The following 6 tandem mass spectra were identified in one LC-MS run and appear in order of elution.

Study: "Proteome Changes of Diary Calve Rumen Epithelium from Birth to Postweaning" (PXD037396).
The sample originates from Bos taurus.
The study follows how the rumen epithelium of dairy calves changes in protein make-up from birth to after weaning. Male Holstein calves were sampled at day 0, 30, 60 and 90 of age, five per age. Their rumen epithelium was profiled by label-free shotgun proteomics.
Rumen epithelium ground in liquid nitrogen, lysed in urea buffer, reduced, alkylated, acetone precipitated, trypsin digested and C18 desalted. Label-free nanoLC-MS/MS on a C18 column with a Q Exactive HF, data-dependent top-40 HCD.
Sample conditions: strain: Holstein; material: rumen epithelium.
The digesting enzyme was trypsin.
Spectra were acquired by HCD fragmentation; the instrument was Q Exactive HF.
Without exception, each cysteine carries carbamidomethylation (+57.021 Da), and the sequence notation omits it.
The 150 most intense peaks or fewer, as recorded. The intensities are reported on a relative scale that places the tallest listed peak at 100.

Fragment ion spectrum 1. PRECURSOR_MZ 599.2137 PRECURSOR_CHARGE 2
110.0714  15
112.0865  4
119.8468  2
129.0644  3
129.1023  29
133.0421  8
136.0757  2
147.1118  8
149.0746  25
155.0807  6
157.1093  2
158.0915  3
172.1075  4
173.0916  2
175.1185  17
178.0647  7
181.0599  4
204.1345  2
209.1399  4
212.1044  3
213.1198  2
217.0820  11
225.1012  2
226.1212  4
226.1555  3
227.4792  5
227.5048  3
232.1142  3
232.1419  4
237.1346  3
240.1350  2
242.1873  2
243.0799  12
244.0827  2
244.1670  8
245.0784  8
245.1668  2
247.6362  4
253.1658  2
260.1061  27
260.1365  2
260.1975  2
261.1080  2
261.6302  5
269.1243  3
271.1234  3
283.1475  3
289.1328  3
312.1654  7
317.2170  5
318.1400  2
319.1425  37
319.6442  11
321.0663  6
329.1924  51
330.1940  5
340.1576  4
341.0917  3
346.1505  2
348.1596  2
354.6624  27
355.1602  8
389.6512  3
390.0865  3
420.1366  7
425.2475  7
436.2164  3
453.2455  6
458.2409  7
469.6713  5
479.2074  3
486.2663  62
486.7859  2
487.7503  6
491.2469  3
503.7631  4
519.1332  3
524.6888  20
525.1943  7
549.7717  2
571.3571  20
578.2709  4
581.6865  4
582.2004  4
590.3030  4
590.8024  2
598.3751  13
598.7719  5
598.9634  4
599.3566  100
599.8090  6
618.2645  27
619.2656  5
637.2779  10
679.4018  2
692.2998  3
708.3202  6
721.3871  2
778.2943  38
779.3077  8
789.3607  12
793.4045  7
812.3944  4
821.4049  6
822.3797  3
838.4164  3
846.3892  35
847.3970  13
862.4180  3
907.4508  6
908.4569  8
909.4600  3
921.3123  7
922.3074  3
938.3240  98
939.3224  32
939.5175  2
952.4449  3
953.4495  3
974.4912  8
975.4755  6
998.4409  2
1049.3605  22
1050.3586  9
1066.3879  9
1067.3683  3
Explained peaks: 175.1185 y1, 232.1419 y2, 329.1924 y3, 458.2409 y4, 618.2645 y5, 778.2943 y6, 389.6512 y6(2+), 938.3240 y7, 469.6713 y7(2+), 1066.3879 y8, 260.1061 b2, 420.1366 b3, 157.1093 y1-H2O, 158.0915 y1-NH3, 312.1654 y3-NH3, 1049.3605 y8-NH3, 524.6888 y8-H2O(2+), 243.0799 b2-NH3, 232.1142 a2, 112.0865 imm R-NH3, 133.0421 imm C(cam), 244.0827 b2-NH3 isotope, 261.1080 b2 isotope, 330.1940 y3 isotope, 525.1943 y8-H2O(2+) isotope, 619.2656 y5 isotope, 939.3224 y7 isotope, 1050.3586 y8-NH3 isotope
Ranking: {"MQCCCEPGR": "99%"}
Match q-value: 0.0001
Taxon: Bos taurus
Order taken from the database: none

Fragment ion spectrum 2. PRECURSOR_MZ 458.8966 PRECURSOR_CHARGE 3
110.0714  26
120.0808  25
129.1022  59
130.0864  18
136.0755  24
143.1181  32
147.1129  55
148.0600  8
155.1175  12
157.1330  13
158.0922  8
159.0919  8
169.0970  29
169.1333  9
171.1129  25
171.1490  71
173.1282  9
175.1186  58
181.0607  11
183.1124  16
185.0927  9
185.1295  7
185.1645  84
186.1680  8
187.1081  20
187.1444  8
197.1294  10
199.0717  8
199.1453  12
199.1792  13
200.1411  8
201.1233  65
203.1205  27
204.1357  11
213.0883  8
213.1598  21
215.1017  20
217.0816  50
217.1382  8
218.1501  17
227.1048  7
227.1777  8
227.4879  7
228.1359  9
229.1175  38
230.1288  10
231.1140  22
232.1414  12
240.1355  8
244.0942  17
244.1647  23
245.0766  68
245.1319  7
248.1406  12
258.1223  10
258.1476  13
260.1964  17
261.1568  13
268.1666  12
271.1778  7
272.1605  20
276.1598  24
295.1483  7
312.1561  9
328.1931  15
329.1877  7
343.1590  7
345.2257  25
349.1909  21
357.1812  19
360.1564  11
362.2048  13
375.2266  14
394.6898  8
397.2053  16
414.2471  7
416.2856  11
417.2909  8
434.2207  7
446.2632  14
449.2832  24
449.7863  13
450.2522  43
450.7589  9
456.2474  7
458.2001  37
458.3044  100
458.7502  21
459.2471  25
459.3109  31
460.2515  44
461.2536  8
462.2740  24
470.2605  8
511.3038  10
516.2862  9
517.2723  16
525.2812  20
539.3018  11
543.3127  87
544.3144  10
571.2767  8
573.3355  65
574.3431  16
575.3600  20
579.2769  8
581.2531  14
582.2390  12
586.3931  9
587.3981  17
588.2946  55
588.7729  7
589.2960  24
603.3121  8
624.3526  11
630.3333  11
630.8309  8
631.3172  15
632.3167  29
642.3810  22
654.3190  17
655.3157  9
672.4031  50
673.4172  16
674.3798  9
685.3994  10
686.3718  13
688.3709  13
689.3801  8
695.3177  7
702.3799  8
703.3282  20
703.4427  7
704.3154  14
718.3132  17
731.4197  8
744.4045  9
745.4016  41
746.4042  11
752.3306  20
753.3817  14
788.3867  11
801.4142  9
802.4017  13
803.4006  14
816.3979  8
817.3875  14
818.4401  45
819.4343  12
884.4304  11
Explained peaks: 148.0600 y1, 276.1598 y2, 434.2207 y4, 581.2531 y5, 718.3132 y6, 817.3875 y7, 588.7729 y10(2+), 199.1453 b2, 258.1476 y2-H2O, 654.3190 y6-CH4SO, 884.4304 y8-CH4SO, 171.1490 a2, 110.0714 imm H
Ranking: {"VVDLMVHM(+15.99)ASKE": "90%"}
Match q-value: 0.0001
Taxon: Bos taurus
Order taken from the database: D3-M5, A9-S10
Probable co-eluting peptide: VDQIIMAK (2+, m/z 459.26): 147.1129 y1, 215.1017 b2, 218.1501 y2, 343.1590 b3, 349.1909 y3, 456.2474 b4, 462.2740 y4, 575.3600 y5, 818.4401 y7

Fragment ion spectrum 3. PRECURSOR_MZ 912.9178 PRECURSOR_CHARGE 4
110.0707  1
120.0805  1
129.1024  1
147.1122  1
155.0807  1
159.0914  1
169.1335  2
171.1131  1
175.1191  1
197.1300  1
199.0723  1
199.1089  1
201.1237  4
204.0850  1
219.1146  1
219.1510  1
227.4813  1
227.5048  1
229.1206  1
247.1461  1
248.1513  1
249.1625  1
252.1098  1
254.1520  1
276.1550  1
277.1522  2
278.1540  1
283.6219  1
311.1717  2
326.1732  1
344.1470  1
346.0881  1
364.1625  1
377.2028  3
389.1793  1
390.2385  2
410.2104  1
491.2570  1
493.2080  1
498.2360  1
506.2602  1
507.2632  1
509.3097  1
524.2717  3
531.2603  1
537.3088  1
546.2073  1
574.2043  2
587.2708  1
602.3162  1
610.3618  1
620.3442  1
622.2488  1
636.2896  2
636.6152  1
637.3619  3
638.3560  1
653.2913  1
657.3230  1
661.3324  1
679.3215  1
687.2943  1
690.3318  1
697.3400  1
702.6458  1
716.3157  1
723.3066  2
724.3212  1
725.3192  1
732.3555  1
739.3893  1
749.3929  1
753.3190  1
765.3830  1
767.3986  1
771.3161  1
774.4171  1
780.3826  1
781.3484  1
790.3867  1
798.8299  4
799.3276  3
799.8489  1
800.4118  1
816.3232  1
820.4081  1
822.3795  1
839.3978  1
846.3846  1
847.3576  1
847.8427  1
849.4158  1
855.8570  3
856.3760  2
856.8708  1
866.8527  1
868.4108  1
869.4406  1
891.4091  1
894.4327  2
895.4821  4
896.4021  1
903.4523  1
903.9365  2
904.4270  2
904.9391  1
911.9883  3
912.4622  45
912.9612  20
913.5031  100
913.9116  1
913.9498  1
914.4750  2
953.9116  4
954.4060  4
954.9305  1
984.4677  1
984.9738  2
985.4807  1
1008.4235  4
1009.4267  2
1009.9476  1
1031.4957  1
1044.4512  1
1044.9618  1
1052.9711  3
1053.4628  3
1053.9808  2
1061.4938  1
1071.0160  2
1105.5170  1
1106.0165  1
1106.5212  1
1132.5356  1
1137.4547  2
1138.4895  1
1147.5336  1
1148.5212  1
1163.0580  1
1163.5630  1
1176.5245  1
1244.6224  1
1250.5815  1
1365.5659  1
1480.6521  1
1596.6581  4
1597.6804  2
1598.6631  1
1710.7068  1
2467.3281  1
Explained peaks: 175.1191 y1, 679.3215 y6, 780.3826 y7, 1061.4938 y10, 1176.5245 y11, 1596.6581 y14, 798.8299 y14(2+), 1710.7068 y15, 855.8570 y15(2+), 953.9116 y17(2+), 636.2896 y17(3+), 1052.9711 y19(2+), 219.1146 b2, 661.3324 b6, 774.4171 b7, 1044.4512 y10-NH3, 847.3576 y15-NH3(2+), 896.4021 y16-H2O(2+), 254.1520 internal GPV, 311.1717 internal PVN, 326.1732 internal PVE, 110.0707 imm H, 120.0805 imm F, 799.3276 y14(2+) isotope, 954.4060 y17(2+) isotope
Ranking: {"FAVTNQIGPVEGDSEPTPVNPCYDGSHTCATTAR": "90%"}
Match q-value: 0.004
Taxon: Bos taurus
Order taken from the database: F1-A2, V3-Q6, G8-E15, P16-T17, P18-V19, P21-Y23, G25-H27, C29-A33

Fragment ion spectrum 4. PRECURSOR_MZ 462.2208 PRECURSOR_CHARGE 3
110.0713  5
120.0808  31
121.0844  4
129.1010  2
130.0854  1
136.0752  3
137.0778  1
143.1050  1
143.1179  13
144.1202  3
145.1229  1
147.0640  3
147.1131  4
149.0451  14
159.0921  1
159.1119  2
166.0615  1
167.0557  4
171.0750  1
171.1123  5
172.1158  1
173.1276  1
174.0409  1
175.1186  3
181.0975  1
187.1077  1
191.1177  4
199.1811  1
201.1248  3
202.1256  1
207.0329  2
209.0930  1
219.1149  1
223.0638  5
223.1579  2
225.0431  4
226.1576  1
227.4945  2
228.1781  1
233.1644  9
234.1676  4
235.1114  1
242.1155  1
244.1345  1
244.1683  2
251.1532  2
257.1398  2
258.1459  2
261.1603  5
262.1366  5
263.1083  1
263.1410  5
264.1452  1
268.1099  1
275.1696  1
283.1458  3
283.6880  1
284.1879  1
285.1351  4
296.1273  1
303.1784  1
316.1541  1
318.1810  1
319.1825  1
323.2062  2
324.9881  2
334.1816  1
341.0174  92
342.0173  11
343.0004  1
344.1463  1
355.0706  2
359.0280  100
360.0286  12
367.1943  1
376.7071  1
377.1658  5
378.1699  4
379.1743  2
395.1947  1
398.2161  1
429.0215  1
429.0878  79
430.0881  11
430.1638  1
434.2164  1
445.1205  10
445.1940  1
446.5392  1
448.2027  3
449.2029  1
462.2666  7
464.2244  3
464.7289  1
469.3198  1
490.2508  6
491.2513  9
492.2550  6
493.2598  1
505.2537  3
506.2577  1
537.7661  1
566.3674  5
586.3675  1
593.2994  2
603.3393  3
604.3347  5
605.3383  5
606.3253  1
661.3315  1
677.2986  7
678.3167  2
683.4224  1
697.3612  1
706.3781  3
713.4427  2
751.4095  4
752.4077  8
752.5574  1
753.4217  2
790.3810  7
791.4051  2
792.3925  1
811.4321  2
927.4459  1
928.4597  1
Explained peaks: 175.1186 y1, 303.1784 y2, 434.2164 y3, 505.2537 y4, 677.2986 y6, 790.3810 y7, 927.4459 y8, 464.2244 y8(2+), 537.7661 y9(2+), 283.1458 a2, 110.0713 imm H, 120.0808 imm F, 136.0752 imm Y, 121.0844 imm F isotope, 137.0778 imm Y isotope, 464.7289 y8(2+) isotope, 506.2577 y4 isotope
Ranking: {"FYFHLGDAMQR": "90%"}
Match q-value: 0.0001
Taxon: Bos taurus
Order taken from the database: F1-Y2, G6-D7

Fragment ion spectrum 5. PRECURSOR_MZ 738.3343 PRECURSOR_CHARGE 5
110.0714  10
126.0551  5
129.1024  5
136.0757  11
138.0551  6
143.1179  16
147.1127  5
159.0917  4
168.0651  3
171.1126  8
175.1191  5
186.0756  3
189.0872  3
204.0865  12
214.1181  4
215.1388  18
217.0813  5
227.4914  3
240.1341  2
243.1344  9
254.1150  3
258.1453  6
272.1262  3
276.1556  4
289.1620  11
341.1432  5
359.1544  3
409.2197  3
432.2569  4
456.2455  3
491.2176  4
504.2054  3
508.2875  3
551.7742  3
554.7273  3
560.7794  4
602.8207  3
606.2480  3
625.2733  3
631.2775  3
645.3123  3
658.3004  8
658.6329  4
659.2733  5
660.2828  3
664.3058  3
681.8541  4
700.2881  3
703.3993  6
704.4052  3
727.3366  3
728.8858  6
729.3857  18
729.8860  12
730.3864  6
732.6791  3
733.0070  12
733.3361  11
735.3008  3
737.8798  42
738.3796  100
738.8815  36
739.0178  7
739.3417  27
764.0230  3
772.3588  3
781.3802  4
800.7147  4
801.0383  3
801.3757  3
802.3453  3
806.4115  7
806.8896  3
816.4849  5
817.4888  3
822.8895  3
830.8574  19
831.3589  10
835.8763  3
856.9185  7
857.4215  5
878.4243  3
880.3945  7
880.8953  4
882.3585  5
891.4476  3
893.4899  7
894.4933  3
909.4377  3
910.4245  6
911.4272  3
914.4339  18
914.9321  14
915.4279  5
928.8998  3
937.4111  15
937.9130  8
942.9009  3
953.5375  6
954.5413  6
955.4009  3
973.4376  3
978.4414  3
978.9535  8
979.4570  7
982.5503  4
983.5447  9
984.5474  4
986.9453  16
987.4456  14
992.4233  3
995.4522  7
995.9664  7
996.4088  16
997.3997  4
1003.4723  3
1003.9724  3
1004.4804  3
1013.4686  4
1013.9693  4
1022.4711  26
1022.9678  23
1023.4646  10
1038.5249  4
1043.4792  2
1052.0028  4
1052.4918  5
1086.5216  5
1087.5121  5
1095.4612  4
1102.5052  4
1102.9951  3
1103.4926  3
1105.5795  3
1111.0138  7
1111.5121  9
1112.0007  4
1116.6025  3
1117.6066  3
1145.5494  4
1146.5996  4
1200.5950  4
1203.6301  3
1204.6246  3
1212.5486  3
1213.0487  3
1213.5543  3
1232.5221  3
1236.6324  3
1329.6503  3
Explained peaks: 175.1191 y1, 409.2197 y3, 508.2875 y4, 893.4899 y8, 822.8895 y14(2+), 995.4522 y17(2+), 1052.0028 y18(2+), 631.2775 b5, 554.7273 b9(2+), 700.2881 b11(2+), 878.4243 y15-H2O(2+), 986.9453 y17-NH3(2+), 1043.4792 y18-NH3(2+), 110.0714 imm H, 136.0757 imm Y, 159.0917 imm W, 894.4933 y8 isotope, 987.4456 y17-NH3(2+) isotope
Ranking: {"YKDHSPCYGYQWLSEEHQDAYHSANLVFSR": "90%"}
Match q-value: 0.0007
Taxon: Bos taurus
Order taken from the database: Y1-S5, P6-G9, Y10-Q11, S14-E16, H17-H22, S23-L26, F28-S29

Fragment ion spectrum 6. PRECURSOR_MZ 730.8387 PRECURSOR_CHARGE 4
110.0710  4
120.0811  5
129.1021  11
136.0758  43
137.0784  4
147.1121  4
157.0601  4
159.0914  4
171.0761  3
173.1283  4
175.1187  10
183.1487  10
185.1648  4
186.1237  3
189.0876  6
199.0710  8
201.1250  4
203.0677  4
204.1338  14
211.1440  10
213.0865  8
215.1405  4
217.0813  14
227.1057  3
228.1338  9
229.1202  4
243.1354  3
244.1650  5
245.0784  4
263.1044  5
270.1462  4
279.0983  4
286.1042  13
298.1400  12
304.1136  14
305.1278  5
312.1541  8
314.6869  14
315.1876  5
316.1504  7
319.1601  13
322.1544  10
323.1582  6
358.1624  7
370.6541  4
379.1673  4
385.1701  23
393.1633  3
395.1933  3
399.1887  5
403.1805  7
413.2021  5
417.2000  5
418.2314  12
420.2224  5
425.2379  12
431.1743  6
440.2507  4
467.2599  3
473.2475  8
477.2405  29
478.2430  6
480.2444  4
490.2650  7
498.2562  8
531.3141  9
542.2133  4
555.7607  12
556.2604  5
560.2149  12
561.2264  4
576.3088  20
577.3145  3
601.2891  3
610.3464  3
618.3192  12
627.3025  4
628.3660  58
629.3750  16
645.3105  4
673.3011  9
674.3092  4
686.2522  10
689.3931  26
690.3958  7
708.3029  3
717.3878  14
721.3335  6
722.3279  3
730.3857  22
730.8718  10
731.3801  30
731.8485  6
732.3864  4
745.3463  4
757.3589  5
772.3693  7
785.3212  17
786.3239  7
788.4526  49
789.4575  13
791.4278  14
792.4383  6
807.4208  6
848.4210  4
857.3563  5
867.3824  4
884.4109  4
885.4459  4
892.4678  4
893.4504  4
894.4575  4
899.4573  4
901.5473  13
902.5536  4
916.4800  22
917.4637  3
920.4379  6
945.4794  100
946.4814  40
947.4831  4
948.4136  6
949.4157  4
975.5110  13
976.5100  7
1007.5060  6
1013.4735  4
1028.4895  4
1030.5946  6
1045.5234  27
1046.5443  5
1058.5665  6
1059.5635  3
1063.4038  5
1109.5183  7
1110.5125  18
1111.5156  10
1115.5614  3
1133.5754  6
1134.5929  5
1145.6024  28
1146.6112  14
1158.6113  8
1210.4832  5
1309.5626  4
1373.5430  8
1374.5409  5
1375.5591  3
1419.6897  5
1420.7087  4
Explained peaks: 147.1121 y1, 204.1338 y2, 319.1601 y3, 418.2314 y4, 531.3141 y5, 628.3660 y6, 314.6869 y6(2+), 791.4278 y7, 1007.5060 y9, 1419.6897 y13, 686.2522 b6, 785.3212 b7, 393.1633 b7(2+), 1063.4038 b9, 1210.4832 b10, 1373.5430 b11, 857.3563 b14(2+), 129.1021 y1-H2O, 186.1237 y2-H2O, 610.3464 y6-H2O, 1109.5183 y19-NH3(2+), 213.0865 b4-H2O(2+), 948.4136 b16-H2O(2+), 312.1541 internal PDV, 403.1805 internal DVTS, 413.2021 internal PDVT, 417.2000 internal VTSE, 425.2379 internal PLVD, 440.2507 internal KPDV, 110.0710 imm H, 120.0811 imm F, 136.0758 imm Y, 137.0784 imm Y isotope, 315.1876 y6(2+) isotope, 629.3750 y6 isotope, 786.3239 b7 isotope, 792.4383 y7 isotope, 1374.5409 b11 isotope
Ranking: {"GTHM(+15.99)ENVYDFYKPDVTSEYPLVDGK": "99%"}
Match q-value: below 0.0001
Taxon: Bos taurus
Order taken from the database: G1-N6, Y8-D9, P13-D14, V15-T16, S17-E18
Probable co-eluting peptide: SDIDEIVLVGGSTR (2+, m/z 730.88): 175.1187 y1, 203.0677 b2, 316.1504 b3, 420.2224 y4, 431.1743 b4, 477.2405 y5, 560.2149 b5, 576.3088 y6, 673.3011 b6, 689.3931 y7, 772.3693 b7, 901.5473 y9